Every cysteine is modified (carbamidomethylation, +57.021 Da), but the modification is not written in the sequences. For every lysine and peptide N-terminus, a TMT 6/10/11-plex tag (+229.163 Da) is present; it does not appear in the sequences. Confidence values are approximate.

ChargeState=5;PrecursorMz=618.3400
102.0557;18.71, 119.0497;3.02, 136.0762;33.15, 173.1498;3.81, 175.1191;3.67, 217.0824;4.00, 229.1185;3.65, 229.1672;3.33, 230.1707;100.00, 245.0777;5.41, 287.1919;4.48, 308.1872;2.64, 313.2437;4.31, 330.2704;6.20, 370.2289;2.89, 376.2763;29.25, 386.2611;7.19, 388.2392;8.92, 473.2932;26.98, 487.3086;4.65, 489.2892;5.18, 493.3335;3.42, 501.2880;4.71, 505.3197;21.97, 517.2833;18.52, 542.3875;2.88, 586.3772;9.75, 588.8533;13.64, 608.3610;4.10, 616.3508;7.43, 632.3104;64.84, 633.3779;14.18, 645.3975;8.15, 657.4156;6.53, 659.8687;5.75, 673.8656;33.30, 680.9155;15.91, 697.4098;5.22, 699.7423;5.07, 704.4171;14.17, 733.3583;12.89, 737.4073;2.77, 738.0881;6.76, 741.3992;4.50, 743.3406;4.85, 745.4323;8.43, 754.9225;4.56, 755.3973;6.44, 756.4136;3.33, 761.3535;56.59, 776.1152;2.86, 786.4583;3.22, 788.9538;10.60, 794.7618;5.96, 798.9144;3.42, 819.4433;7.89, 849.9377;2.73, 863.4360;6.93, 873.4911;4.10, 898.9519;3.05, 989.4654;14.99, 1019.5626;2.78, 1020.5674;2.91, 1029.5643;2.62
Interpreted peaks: 376.2763 = y1 +K | 505.3197 = y2 +E | 633.3779 = y3 +Q | 704.4171 = y4 +A | 819.4433 = y5 +D | 588.8533 = y6²⁺ +K | 287.1919 = b1 +G | 388.2392 = b2 +T | 517.2833 = b3 +E | 632.3104 = b4 +D | 761.3535 = b5 +E | 989.4654 = b7 +VE | 673.8656 = b8²⁺ +K | 755.3973 = b9²⁺ +Y | 798.9144 = b10²⁺ +S | 863.4360 = b11²⁺ +E | 487.3086 = y2-H2O | 616.3508 = y3-NH3 | 308.1872 = y3-H2O²⁺ | 370.2289 = b2-H2O | 743.3406 = b5-H2O | 489.2892 = a3 | 733.3583 = a5 | 217.0824 = internal-SE | 229.1185 = internal-EV | 245.0777 = internal-ED | 473.2932 = internal-KD | 586.3772 = internal-VEK | 608.3610 = internal-KYS | 737.4073 = internal-EKYS | 102.0557 = immonium E | 136.0762 = immonium Y | 230.1707 = intact tag
Best match: GTEDEVEKYSESVKDAQEK (0.99)
Molecular formula: C122[13C]16H223N27[15N]4O47
Monoisotopic mass: 3086.6431 Da
Mass error: +6.6 ppm
Bond coverage: 16 of 18
Source protein: Tropomyosin beta chain (Tpm2, P58774)
Protein positions: 52-70
Precursor neutral mass: 3086.664 Da

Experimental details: Sample organism: Mus musculus. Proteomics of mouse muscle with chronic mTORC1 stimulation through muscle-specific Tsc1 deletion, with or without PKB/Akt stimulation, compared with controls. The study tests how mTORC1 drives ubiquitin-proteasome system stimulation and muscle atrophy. Conditions of this sample: material: skeletal muscle. The proteins had been digested by trypsin. Acquired on Q Exactive HF.